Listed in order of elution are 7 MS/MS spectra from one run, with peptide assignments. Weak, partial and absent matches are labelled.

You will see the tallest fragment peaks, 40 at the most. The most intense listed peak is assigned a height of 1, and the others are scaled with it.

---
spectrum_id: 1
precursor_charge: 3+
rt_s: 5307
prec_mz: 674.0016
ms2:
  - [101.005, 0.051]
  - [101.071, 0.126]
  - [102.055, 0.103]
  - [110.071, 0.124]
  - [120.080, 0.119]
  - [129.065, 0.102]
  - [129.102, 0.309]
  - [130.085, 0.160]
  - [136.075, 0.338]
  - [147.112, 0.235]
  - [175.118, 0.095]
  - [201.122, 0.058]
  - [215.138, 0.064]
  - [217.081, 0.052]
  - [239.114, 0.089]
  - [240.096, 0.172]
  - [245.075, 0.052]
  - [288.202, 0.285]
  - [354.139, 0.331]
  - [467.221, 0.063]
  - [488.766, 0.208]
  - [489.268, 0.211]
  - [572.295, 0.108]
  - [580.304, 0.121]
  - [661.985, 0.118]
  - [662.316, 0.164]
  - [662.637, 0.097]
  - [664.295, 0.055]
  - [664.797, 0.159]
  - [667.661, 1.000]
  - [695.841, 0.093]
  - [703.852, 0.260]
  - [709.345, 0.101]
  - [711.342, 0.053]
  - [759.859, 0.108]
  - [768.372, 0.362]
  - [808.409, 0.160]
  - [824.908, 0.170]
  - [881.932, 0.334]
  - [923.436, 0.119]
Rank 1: QQNLEQRQADVEYELR via the M+1 peak
Confidence in the match: good, 90%
Order taken from the database: Q6-A9, Y13-E14
Peak labels: a1 (101.071); immonium E (102.055); immonium Y (136.075); y1 (175.118); b2-H2O (239.114); b2-NH3 (240.096); y2 (288.202); b3-NH3 (354.139); b4-NH3 (467.221); y4 (580.304); parent-H2O+++ (667.661); y11++ (703.852); y5 (709.345); b12-H2O++ (711.342); y12-NH3++ (759.859); y12++ (768.372); y6 (808.409); y13++ (824.908); y14++ (881.932); y7 (923.436)

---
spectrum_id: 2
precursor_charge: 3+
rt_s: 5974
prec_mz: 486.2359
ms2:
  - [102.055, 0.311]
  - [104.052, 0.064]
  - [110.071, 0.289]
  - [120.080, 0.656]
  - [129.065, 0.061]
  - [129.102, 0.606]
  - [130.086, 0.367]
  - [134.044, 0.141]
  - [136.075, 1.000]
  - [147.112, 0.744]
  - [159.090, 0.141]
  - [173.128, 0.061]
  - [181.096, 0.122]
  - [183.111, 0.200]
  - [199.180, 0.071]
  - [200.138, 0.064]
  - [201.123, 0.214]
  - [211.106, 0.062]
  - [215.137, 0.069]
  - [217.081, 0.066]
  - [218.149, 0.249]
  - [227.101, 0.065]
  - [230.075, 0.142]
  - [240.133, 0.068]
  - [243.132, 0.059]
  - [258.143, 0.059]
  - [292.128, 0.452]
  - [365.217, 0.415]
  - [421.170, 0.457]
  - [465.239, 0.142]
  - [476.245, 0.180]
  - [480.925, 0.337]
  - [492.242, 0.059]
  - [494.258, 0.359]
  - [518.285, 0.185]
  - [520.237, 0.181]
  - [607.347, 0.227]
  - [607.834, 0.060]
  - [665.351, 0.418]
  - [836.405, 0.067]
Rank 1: YQEVTN(deam)NLEFAK
Confidence in the match: tentative, 50%
Close rivals: YQEVTNN(deam)LEFAK (tentative, 50%)
Peak labels under the best match: immonium E (102.055); immonium F (120.080); y1-H2O (129.102); y1-NH3 (130.086); immonium Y (136.075); y1 (147.112); y3++ (183.111); y2-H2O (200.138); y2-NH3 (201.123); LE-CO internal (215.137); TN(deam) internal (217.081); y2 (218.149); N(deam)N internal (230.075); LE internal (243.132); b2 (292.128); y3 (365.217); b3 (421.170); y4-H2O (476.245); a4 (492.242); y4 (494.258); b4 (520.237); y5 (607.347); y7 (836.405)

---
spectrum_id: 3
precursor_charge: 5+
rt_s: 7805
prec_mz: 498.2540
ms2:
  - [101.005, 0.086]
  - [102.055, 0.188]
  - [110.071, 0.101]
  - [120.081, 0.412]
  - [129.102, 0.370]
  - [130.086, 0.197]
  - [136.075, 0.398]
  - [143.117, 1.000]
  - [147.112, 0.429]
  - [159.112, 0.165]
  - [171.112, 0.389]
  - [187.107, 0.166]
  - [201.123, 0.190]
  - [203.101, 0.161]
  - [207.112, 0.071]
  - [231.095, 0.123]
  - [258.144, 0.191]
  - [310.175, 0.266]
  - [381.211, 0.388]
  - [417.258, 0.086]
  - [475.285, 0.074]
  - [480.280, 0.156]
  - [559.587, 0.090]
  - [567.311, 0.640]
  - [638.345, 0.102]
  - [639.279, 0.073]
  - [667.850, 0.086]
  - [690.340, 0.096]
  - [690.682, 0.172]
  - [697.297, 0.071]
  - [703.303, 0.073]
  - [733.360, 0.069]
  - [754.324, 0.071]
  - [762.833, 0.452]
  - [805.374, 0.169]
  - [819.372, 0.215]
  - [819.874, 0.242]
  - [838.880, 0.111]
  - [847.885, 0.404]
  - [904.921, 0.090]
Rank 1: AVTEQGHELSNEERNLLSVAYK
Confidence in the match: good, 90%
Precursor mass error: -2.6 ppm
Order taken from the database: A1-V2, T3-N15
Peak labels: immonium E (102.055); immonium H (110.071); y1-H2O (129.102); y1-NH3 (130.086); immonium Y (136.075); a2 (143.117); y1 (147.112); SV-CO internal (159.112); b2 (171.112); SV internal (187.107); VT internal (201.123); TE-CO internal (203.101); TE internal (231.095); SVA internal (258.144); y2 (310.175); y3 (381.211); y4 (480.280); y5 (567.311); b15-H2O++ (838.880); b15++ (847.885)

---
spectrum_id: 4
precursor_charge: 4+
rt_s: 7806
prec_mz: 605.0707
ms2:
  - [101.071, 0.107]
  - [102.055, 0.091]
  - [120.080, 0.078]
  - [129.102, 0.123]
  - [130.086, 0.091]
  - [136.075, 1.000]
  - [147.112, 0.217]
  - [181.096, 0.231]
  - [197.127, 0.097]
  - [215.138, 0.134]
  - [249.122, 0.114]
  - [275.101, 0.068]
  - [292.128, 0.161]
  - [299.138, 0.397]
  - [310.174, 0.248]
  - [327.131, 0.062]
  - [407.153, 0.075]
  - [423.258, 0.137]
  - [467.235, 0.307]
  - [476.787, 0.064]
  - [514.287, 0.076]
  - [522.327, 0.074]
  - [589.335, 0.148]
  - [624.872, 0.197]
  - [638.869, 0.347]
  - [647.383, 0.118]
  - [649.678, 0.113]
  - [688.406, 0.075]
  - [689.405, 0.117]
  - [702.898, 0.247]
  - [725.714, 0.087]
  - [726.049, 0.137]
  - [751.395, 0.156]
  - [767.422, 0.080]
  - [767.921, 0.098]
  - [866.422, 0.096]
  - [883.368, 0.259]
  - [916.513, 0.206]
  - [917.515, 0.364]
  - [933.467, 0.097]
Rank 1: ELLDTRIRPTVQEDGGDVIYK
Confidence in the match: good, 90%
Precursor mass error: -2.5 ppm
Order taken from the database: E1-L2, L3-D4, T5-E13, G15-D17
Peak labels: immonium Q (101.071); a1 (102.055); y1-H2O (129.102); y1-NH3 (130.086); immonium Y (136.075); y1 (147.112); a2 (215.138); y2 (310.174); y3 (423.258); y4 (522.327); b10-H2O++ (589.335); b11-H2O++ (638.869); y17+++ (649.678); b12-H2O++ (702.898); y19+++ (725.714); y19+++ M+1 (726.049); y7 (751.395); b13-H2O++ (767.422); b13-H2O++ M+1 (767.921); y8 (866.422)

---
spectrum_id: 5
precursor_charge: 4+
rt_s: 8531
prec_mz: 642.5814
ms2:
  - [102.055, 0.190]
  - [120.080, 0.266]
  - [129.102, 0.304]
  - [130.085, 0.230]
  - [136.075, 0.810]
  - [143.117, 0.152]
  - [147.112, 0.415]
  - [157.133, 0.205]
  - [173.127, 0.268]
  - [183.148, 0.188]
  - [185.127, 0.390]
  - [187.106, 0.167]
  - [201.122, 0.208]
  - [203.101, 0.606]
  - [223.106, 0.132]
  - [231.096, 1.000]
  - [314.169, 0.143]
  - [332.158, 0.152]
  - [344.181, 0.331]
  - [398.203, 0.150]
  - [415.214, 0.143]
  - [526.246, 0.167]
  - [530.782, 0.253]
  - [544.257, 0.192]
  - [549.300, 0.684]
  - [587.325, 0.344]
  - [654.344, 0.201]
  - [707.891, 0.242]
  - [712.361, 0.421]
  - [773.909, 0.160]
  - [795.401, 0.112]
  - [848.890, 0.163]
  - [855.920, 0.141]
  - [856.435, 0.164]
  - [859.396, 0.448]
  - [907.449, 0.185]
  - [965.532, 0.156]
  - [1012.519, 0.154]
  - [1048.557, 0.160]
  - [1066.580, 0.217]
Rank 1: TELAEPIAIRPTSETVM(ox)YPAYAK
Confidence in the match: good, 90%
Precursor mass error: -0.9 ppm
Order taken from the database: T1-E2, P6-I7, A8-V16, P19-A22
Peak labels: immonium E (102.055); y1-H2O (129.102); y1-NH3 (130.085); immonium Y (136.075); y1 (147.112); LA-CO internal (157.133); LA internal (185.127); y2-NH3 (201.122); a2 (203.101); b2 (231.096); ELA internal (314.169); YPA internal (332.158); b3 (344.181); b4 (415.214); b5-H2O (526.246); b5 (544.257); y5 (549.300); b11-H2O++ (587.325); y6 (712.361); y7-CH4SO (795.401); parent+++ (856.435); y7 (859.396); y16++ (907.449); y18++ (1012.519)

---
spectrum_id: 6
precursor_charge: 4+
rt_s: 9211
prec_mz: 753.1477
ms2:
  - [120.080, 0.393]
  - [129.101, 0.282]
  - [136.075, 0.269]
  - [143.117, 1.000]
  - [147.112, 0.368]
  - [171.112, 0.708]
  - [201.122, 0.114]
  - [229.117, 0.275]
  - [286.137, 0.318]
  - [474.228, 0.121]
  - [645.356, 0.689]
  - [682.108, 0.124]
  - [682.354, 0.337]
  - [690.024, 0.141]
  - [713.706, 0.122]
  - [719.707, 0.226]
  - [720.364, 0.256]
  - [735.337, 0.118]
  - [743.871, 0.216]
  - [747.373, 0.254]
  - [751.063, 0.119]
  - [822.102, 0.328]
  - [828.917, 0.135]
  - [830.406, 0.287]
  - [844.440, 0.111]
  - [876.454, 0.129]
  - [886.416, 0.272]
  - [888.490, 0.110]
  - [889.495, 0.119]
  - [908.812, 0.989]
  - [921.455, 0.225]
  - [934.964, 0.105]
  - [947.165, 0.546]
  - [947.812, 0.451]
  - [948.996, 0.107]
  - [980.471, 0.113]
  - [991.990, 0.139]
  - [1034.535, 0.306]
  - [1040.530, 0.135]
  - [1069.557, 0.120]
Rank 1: GLDPYNVLAPKGASGTREDPNLVPSISNK
Confidence in the match: good, 90%
Precursor mass error: +1.7 ppm
Order taken from the database: G1-L2, N6-V7, A9-P10, G12-V23, P24-N28
Peak labels: y1-H2O (129.101); immonium Y (136.075); a2 (143.117); y1 (147.112); b2 (171.112); SI internal (201.122); LD internal (229.117); b3 (286.137); PYNV internal (474.228); y6 (645.356); y22+++ (751.063); y24+++ (822.102); y25+++ (876.454); y26+++ (908.812); y18++ (921.455); y27+++ (947.165); b10 (1040.530); y21++ (1069.557)

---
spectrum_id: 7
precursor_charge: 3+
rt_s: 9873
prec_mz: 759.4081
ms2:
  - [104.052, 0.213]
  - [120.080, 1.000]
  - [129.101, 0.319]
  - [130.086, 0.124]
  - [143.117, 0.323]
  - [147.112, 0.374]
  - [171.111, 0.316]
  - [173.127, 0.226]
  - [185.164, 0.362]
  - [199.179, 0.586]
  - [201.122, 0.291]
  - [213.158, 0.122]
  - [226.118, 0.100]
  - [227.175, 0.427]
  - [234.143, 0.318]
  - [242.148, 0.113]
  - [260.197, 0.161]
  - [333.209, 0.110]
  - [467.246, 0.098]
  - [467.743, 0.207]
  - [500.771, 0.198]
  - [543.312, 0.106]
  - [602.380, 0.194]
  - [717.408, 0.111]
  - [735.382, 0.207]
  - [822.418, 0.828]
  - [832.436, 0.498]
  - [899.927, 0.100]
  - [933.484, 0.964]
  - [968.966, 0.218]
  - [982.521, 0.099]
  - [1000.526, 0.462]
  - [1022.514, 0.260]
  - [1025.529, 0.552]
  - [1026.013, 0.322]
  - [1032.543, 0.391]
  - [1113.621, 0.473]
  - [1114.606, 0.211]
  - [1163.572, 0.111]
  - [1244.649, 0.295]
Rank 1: ILLSSGRDASLMVTN(deam)DGATILK
Confidence in the match: good, 90%
Precursor mass error: -3.0 ppm
Order taken from the database: S4-S10, G17-I20
Peak labels: immonium M (104.052); y1-H2O (129.101); y1-NH3 (130.086); y1 (147.112); LS-CO internal (173.127); a2 (199.179); LS internal (201.122); b2 (227.175); y2 (260.197); y9++ (467.246); b10++ (500.771); y6 (602.380); y7 (717.408); y8 (832.436); y9 (933.484); y19++ (968.966); b10-H2O (982.521); b10 (1000.526); y20++ (1025.529); y10 (1032.543); b11 (1113.621); y11 (1163.572); b12 (1244.649)
Probably co-isolated: AVATEANNSTFFSISSSDLVSK, charge 3, m/z 759.04; its peaks: b2 (171.111); y2 (234.143); b3 (242.148); y3 (333.209); y7 (735.382); y8 (822.418)

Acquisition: This one is from Homo sapiens. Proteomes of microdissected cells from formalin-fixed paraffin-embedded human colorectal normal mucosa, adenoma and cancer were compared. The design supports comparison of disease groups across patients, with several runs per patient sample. The sample: material: colorectal tissue, microdissected cells (FFPE); clinical group: adenoma. The proteins had been digested by trypsin. Precursors were fragmented using HCD.